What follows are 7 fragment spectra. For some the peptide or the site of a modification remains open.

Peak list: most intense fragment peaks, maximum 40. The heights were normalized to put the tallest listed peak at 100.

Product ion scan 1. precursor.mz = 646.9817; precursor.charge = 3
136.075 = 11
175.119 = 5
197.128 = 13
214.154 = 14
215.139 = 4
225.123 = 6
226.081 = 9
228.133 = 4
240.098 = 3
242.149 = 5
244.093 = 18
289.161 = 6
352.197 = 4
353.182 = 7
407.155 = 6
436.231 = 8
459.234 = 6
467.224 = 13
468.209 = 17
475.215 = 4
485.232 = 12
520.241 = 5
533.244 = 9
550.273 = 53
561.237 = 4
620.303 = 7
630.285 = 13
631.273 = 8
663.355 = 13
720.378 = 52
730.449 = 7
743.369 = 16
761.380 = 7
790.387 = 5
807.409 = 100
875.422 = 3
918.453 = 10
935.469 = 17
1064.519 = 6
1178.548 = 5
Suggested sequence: QIQDYINEQSGINFNR (confidence 99%)
Fragment matches: imm. Y at 136.08; y1 at 175.12; a2 at 214.15; b2-NH3 at 225.12; internal IN at 228.13; b2 at 242.15; internal QD at 244.09; y2 at 289.16; b3-H2O at 352.20; b3-NH3 at 353.18; internal QDY at 407.16; y3 at 436.23; y8-H2O^2+ at 459.23; b4-H2O at 467.22; b4-NH3 at 468.21; b4 at 485.23; internal IQDY at 520.24; y4-NH3 at 533.24; y4 at 550.27; b5-H2O at 630.29; b5-NH3 at 631.27; y5 at 663.36; y6 at 720.38; b6-H2O at 743.37; b6 at 761.38; y7-NH3 at 790.39; y7 at 807.41; b7 at 875.42; y8 at 935.47; y9 at 1064.52; y10 at 1178.55

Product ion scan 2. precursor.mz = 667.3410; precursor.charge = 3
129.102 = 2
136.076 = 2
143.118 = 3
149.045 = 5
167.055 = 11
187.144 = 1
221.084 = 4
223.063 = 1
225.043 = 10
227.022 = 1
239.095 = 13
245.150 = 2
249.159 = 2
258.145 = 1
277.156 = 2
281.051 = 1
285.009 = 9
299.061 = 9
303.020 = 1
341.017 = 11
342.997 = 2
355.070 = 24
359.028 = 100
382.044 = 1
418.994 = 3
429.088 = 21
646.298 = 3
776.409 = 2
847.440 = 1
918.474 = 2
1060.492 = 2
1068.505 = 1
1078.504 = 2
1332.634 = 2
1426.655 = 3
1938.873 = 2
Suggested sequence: YLVVVPSSSPENTHAGGTGK (confidence 60%)
Fragment matches: y1-H2O at 129.10; imm. Y at 136.08; a2 at 249.16; b2 at 277.16; y11 at 1068.51; y15 at 1426.66

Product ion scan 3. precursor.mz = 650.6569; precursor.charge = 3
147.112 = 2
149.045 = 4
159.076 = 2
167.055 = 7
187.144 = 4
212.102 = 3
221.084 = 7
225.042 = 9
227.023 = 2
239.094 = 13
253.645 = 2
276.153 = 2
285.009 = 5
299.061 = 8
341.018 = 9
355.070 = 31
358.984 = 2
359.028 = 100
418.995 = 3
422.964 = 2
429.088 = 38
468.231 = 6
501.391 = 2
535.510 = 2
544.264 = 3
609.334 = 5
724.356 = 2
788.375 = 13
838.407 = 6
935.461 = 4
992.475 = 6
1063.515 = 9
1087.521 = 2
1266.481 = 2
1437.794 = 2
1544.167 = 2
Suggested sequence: KLDSTNEVAGPNDGYTLR (confidence 90%)
Fragment matches: y8^2+ at 468.23; y5 at 609.33; y6 at 724.36; b7 at 788.38; y7 at 838.41; y8 at 935.46; y9 at 992.48; y10 at 1063.52

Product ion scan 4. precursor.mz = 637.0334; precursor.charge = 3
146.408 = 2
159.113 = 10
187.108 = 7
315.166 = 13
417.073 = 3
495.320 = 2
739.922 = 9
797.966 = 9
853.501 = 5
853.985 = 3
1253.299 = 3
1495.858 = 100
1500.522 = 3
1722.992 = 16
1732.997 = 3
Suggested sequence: SVQVPGLILSNLEEVRR (confidence 60%)
Fragment matches: a2 at 159.11; b2 at 187.11; b3 at 315.17; y13-NH3^2+ at 739.92; y14^2+ at 797.97; y13 at 1495.86; y15 at 1722.99

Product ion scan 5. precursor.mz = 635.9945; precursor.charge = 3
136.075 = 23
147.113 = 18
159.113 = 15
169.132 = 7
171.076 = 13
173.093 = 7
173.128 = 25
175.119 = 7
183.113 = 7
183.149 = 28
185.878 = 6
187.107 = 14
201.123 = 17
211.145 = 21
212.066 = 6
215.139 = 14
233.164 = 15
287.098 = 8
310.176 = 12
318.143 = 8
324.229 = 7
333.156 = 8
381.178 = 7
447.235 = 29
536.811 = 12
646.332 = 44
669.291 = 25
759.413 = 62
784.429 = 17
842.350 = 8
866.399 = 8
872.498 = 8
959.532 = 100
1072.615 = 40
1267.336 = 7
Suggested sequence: unknown

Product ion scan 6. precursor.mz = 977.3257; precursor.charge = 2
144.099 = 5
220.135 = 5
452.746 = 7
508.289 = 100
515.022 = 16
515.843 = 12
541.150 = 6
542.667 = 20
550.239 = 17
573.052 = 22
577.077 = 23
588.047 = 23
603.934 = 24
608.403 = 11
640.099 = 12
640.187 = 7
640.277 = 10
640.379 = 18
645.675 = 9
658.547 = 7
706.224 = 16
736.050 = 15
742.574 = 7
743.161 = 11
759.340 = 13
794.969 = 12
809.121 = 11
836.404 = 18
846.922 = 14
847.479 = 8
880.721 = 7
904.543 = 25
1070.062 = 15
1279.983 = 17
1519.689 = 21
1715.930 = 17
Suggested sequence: none found

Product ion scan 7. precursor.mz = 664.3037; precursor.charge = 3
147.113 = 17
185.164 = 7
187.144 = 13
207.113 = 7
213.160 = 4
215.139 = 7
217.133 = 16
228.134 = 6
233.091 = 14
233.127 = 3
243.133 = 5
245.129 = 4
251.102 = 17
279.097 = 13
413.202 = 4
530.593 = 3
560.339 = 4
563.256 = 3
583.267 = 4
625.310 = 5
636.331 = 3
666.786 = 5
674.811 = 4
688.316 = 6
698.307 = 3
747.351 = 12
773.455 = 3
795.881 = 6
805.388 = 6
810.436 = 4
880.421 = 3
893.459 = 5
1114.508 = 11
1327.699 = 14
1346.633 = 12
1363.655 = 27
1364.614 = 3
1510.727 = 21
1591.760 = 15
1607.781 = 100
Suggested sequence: no confident match

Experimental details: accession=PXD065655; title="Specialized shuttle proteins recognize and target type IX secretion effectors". Source species: Flavobacterium johnsoniae. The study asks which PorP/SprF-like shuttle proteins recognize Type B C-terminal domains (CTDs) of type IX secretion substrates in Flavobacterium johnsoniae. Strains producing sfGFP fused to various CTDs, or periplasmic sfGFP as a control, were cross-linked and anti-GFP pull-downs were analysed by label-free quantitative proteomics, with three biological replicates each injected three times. The proteins had been digested by trypsin. Spectra from Q Exactive Plus. Peaks come from MaxQuant's processed lists, in which most multiply charged fragments are given as 1+.